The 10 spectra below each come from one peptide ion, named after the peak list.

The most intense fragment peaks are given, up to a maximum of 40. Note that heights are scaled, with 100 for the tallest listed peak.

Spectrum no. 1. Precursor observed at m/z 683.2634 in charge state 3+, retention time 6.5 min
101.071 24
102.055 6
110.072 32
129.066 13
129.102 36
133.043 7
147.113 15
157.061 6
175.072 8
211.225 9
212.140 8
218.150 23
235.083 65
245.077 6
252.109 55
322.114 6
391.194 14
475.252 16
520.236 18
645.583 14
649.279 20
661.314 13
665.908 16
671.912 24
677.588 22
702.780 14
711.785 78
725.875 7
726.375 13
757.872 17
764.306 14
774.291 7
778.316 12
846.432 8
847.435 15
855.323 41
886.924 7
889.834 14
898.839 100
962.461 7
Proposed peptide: NHSGN[Deamidated]DERDEEDEERES
Chance of being right: 90%
Assignments:
| m/z | ion |
|---|---|
| 391.19 | y3 |
| 520.24 | y4 |
| 649.28 | y5 |
| 764.31 | y6 |
| 711.79 | y11++ |
| 855.32 | y14++ |
| 898.84 | y15++ |
| 252.11 | b2 |
| 702.78 | y11-H2O++ |
| 889.83 | y15-H2O++ |
| 235.08 | b2-NH3 |
| 322.11 | b3-NH3 |
| 677.59 | precursor-NH3+++ |
| 245.08 | DE internal |
| 102.06 | imm(E) |
| 110.07 | imm(H) |

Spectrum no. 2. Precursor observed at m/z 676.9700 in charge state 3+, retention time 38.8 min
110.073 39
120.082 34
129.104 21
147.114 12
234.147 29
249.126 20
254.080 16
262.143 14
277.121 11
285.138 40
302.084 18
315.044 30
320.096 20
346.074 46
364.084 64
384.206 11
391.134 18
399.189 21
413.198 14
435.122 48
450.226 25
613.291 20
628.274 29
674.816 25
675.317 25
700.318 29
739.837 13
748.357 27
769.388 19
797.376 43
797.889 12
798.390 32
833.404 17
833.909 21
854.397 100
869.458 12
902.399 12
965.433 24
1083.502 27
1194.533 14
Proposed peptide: SGSMAVFHQTQGPSYSESK picked at isotope +1
Chance of being right: 90%
Assignments:
| m/z | ion |
|---|---|
| 147.11 | y1 |
| 234.15 | y2 |
| 450.23 | y4 |
| 613.29 | y5 |
| 700.32 | y6 |
| 797.38 | y7 |
| 399.19 | y7++ |
| 854.40 | y8 |
| 1083.50 | y10 |
| 674.82 | y12++ |
| 748.36 | y13++ |
| 797.89 | y14++ |
| 833.40 | y15++ |
| 129.10 | y1-H2O |
| 965.43 | y9-NH3 |
| 1194.53 | y11-NH3 |
| 739.84 | y13-NH3++ |
| 285.14 | FH internal |
| 384.21 | VFH internal |
| 413.20 | FHQ internal |
| 110.07 | imm(H) |
| 120.08 | imm(F) |
| 675.32 | y12++ 13C |
| 798.39 | y14++ 13C |
| 833.91 | y15++ 13C |

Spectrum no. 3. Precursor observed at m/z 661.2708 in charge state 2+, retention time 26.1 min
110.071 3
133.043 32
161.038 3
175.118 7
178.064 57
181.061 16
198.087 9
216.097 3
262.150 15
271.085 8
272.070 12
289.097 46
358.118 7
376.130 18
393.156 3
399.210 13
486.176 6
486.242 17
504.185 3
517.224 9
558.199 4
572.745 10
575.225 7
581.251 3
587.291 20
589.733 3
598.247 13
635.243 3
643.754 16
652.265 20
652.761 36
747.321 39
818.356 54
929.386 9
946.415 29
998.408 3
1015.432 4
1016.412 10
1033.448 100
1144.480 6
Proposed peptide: C[Carbamidomethyl]QSQAC[Carbamidomethyl]TSHSR
Chance of being right: 99%
Assignments:
| m/z | ion |
|---|---|
| 175.12 | y1 |
| 262.15 | y2 |
| 399.21 | y3 |
| 486.24 | y4 |
| 587.29 | y5 |
| 747.32 | y6 |
| 818.36 | y7 |
| 946.42 | y8 |
| 1033.45 | y9 |
| 517.22 | y9++ |
| 581.25 | y10++ |
| 289.10 | b2 |
| 376.13 | b3 |
| 504.19 | b4 |
| 575.23 | b5 |
| 929.39 | y8-NH3 |
| 1015.43 | y9-H2O |
| 1016.41 | y9-NH3 |
| 1144.48 | y10-NH3 |
| 572.75 | y10-NH3++ |
| 271.09 | b2-H2O |
| 272.07 | b2-NH3 |
| 358.12 | b3-H2O |
| 486.18 | b4-H2O |
| 558.20 | b5-NH3 |
| 133.04 | a1 |
| 652.27 | precursor-H2O++ |
| 652.76 | precursor-NH3++ |
| 198.09 | QS-H2O internal |
| 216.10 | QS internal |
| 110.07 | imm(H) |

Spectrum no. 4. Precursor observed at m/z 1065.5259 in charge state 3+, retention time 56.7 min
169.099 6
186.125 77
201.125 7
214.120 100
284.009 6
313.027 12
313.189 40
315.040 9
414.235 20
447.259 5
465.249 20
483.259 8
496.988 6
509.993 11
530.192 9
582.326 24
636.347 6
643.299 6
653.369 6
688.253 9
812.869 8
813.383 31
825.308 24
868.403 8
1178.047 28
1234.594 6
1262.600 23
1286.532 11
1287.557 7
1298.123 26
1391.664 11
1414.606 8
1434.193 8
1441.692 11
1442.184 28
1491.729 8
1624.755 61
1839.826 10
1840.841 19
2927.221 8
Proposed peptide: NVVTSVAGLSAQDISQPLQNSFIHTGHGDSD
Chance of being right: 90%
Assignments:
| m/z | ion |
|---|---|
| 530.19 | y5 |
| 688.25 | y7 |
| 825.31 | y8 |
| 1286.53 | y12 |
| 1414.61 | y13 |
| 1624.76 | y15 |
| 812.87 | y15++ |
| 1839.83 | y17 |
| 1262.60 | y24++ |
| 1298.12 | y25++ |
| 1441.69 | y28++ |
| 214.12 | b2 |
| 313.19 | b3 |
| 414.24 | b4 |
| 868.40 | y16-NH3++ |
| 483.26 | b5-H2O |
| 582.33 | b6-H2O |
| 653.37 | b7-H2O |
| 186.13 | a2 |
| 201.13 | VT internal |
| 1442.18 | y28++ 13C |
| 1840.84 | y17 13C |

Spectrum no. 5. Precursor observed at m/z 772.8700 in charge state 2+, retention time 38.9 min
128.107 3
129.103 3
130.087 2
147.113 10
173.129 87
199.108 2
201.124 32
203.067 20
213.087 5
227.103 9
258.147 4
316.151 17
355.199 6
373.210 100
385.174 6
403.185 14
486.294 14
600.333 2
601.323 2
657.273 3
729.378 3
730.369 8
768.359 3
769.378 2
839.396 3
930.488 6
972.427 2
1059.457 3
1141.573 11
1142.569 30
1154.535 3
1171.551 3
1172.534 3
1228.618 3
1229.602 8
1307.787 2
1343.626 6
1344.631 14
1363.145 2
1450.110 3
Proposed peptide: SIDSPDSLEN[Deamidated]IPEK
Chance of being right: 99%
Assignments:
| m/z | ion |
|---|---|
| 147.11 | y1 |
| 373.21 | y3 |
| 486.29 | y4 |
| 601.32 | y5 |
| 730.37 | y6 |
| 930.49 | y8 |
| 1142.57 | y10 |
| 1229.60 | y11 |
| 1344.63 | y12 |
| 201.12 | b2 |
| 316.15 | b3 |
| 403.19 | b4 |
| 1059.46 | b10 |
| 1172.53 | b11 |
| 129.10 | y1-H2O |
| 130.09 | y1-NH3 |
| 258.15 | y2-H2O |
| 355.20 | y3-H2O |
| 385.17 | b4-H2O |
| 1154.54 | b11-H2O |
| 173.13 | a2 |
| 199.11 | PE-CO internal |
| 203.07 | DS internal |
| 213.09 | PD internal |
| 227.10 | PE internal |
| 657.27 | PDSLEN[Deamidated] internal |

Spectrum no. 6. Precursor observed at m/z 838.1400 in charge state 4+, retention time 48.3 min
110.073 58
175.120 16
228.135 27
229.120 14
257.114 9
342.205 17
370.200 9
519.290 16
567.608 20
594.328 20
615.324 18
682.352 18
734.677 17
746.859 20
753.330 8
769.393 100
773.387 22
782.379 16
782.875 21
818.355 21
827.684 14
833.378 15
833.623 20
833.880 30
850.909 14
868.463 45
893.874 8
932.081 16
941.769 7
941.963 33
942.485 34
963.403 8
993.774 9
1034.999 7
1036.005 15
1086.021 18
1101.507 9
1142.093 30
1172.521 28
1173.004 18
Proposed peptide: [Acetyl]-VLWHC[Carbamidomethyl]HLC[Carbamidomethyl]PSSTEHASASANGHVSYSAVSR
Chance of being right: 90%
Assignments:
| m/z | ion |
|---|---|
| 175.12 | y1 |
| 519.29 | y5 |
| 682.35 | y6 |
| 769.39 | y7 |
| 868.46 | y8 |
| 746.86 | y15++ |
| 782.38 | y16++ |
| 850.91 | y17++ |
| 567.61 | y17+++ |
| 1101.51 | y22++ |
| 734.68 | y22+++ |
| 1173.00 | b21++ |
| 773.39 | y16-H2O++ |
| 1172.52 | y23-H2O++ |
| 833.62 | precursor-H2O++++ |
| 833.88 | precursor-NH3++++ |
| 110.07 | imm(H) |
| 782.88 | y16++ 13C |

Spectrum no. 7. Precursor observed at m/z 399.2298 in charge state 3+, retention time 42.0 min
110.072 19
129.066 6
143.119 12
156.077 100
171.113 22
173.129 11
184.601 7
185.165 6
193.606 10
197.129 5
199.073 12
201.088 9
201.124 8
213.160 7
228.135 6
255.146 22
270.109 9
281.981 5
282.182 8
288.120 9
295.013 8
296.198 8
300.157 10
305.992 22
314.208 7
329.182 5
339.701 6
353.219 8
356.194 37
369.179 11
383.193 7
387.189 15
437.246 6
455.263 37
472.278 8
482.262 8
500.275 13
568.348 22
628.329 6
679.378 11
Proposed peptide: VAESLQLVTVH
Chance of being right: 99%
Assignments:
| m/z | ion |
|---|---|
| 156.08 | y1 |
| 255.15 | y2 |
| 356.19 | y3 |
| 455.26 | y4 |
| 228.14 | y4++ |
| 568.35 | y5 |
| 171.11 | b2 |
| 300.16 | b3 |
| 387.19 | b4 |
| 500.28 | b5 |
| 628.33 | b6 |
| 679.38 | y6-NH3 |
| 339.70 | y6-H2O++ |
| 369.18 | b4-H2O |
| 482.26 | b5-H2O |
| 143.12 | a2 |
| 472.28 | a5 |
| 173.13 | SL-CO internal |
| 185.17 | LV-CO internal |
| 201.09 | AE internal |
| 201.12 | SL internal |
| 213.16 | LV internal |
| 270.11 | AES-H2O internal |
| 288.12 | AES internal |
| 296.20 | LVT-H2O internal |
| 314.21 | LVT internal |
| 329.18 | SLQ internal |
| 110.07 | imm(H) |

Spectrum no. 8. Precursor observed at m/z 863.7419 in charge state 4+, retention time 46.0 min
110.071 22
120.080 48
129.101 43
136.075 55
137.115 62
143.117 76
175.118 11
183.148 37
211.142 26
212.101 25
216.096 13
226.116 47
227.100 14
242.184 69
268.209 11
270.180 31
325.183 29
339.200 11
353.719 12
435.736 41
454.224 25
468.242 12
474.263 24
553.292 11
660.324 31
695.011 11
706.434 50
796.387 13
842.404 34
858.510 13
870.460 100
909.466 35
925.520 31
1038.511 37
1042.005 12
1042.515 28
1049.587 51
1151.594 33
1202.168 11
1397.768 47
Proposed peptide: KKPIQEPEVPQIDVPNLKPIFGIPLADAVER picked at isotope +1
Chance of being right: 90%
Assignments:
| m/z | ion |
|---|---|
| 175.12 | y1 |
| 474.26 | y4 |
| 660.32 | y6 |
| 870.46 | y8 |
| 435.74 | y8++ |
| 1397.77 | y13 |
| 925.52 | y17++ |
| 129.10 | b2++ |
| 1049.59 | b9 |
| 325.18 | VPQ internal |
| 339.20 | PIQ internal |
| 454.22 | EVPQ internal |
| 468.24 | PIQE internal |
| 553.29 | PQIDV internal |
| 120.08 | imm(F) |

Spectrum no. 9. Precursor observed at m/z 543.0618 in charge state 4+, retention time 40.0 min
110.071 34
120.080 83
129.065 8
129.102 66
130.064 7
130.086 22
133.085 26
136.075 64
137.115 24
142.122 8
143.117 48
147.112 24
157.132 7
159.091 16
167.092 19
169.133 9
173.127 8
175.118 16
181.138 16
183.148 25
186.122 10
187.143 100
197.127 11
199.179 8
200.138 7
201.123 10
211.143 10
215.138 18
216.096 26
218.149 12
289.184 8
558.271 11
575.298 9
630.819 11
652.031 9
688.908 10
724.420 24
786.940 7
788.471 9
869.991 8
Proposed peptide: TLTNYKAFSQFVRPLIAAK picked at isotope +1
Chance of being right: 90%
Assignments:
| m/z | ion |
|---|---|
| 147.11 | y1 |
| 218.15 | y2 |
| 289.18 | y3 |
| 688.91 | y12++ |
| 724.42 | y13++ |
| 788.47 | y14++ |
| 869.99 | y15++ |
| 652.03 | y17+++ |
| 215.14 | b2 |
| 129.10 | y1-H2O |
| 130.09 | y1-NH3 |
| 200.14 | y2-H2O |
| 201.12 | y2-NH3 |
| 197.13 | b2-H2O |
| 187.14 | a2 |
| 183.15 | PL-CO internal |
| 211.14 | PL internal |
| 216.10 | TN internal |
| 120.08 | imm(F) |
| 136.08 | imm(Y) |

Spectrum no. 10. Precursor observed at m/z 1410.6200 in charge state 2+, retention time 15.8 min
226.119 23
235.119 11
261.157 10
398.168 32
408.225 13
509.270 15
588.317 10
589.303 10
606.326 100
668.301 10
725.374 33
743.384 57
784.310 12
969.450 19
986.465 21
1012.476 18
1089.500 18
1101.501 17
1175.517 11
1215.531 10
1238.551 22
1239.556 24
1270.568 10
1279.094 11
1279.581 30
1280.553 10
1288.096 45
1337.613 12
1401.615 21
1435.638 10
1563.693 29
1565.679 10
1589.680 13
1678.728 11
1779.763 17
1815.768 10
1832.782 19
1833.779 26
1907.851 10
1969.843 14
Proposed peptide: EDPQGDAAQKTDTSHHDQDHPTFNK picked at isotope +1
Chance of being right: 90%
Assignments:
| m/z | ion |
|---|---|
| 261.16 | y2 |
| 408.23 | y3 |
| 509.27 | y4 |
| 606.33 | y5 |
| 743.38 | y6 |
| 986.47 | y8 |
| 1101.50 | y9 |
| 1238.55 | y10 |
| 1563.69 | y13 |
| 1678.73 | y14 |
| 1779.76 | y15 |
| 1907.85 | y16 |
| 1089.50 | y19++ |
| 1175.52 | y21++ |
| 1239.56 | y22++ |
| 1288.10 | y23++ |
| 784.31 | b8 |
| 1833.78 | b17 |
| 588.32 | y5-H2O |
| 589.30 | y5-NH3 |
| 725.37 | y6-H2O |
| 969.45 | y8-NH3 |
| 1279.09 | y23-H2O++ |
| 1279.58 | y23-NH3++ |
| 1815.77 | b17-H2O |
| 1401.62 | precursor-NH3++ |
| 226.12 | PQ internal |
| 235.12 | HP internal |
| 398.17 | DPQG internal |

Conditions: In terms of species, the sample is from Homo sapiens. Peptides were fragmented with HCD.